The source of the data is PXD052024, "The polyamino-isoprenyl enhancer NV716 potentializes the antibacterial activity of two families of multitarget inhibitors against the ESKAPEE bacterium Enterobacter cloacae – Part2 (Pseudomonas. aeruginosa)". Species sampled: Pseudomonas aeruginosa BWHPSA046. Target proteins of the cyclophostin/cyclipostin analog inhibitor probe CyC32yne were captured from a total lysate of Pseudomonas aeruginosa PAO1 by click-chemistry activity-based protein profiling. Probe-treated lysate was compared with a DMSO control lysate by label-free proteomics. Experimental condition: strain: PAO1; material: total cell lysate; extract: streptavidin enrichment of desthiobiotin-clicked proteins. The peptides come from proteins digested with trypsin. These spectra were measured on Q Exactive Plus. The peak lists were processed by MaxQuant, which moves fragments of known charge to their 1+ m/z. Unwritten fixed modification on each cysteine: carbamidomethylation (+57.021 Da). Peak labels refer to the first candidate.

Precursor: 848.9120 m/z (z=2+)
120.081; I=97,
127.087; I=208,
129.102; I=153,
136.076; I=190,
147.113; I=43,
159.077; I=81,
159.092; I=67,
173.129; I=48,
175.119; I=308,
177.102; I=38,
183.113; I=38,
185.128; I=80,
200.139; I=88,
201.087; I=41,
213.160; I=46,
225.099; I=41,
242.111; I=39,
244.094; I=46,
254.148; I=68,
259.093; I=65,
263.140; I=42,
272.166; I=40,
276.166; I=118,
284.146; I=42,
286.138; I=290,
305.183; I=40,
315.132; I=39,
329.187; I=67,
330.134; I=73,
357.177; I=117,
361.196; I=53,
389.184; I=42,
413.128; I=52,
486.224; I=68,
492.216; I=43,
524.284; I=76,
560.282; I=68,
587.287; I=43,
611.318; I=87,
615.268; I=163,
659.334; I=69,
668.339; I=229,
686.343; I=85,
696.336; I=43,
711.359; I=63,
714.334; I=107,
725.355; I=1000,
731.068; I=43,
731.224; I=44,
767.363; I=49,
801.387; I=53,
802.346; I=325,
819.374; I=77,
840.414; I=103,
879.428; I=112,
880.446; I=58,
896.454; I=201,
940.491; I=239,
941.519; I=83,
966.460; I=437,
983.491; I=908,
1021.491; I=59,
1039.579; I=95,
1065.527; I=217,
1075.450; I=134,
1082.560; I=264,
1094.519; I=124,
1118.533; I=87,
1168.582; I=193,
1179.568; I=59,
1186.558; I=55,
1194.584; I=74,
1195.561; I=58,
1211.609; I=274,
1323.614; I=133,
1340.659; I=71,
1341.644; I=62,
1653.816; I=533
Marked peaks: y1 +R (175.12), y2 +T (276.17), y4 +TF (524.28), y5 +S (611.32), y6 +G (668.34), y7 +G (725.36), y8 +K(carb) (896.45), y9 +S (983.49), y10 +V (1082.56), y11 +E (1211.61), y12 +E (1340.66), b3 +GDL (286.14), b4 +A (357.18), b5 +E (486.22), b6 +E (615.27), b7 +V (714.33), y8-NH3 (879.43), y9-NH3 (966.46), y10-NH3 (1065.53), y11-NH3 (1194.58), y12-NH3 (1323.61), parent-NH3^2 (840.41), internal-LA (185.13), internal-AE (201.09), internal-EE (259.09), imm. F (120.08)
Peptide candidates: {"GDLAEEVSK(carb)GGSTFTR": "very likely"}
Calculated monoisotopic mass: 1695.8064 Da | Protein match: Malate synthase G (glcB, Q9I636) | Protein's organism: Pseudomonas aeruginosa | Order not fixed by the main ion series: G1-L3, T13-F14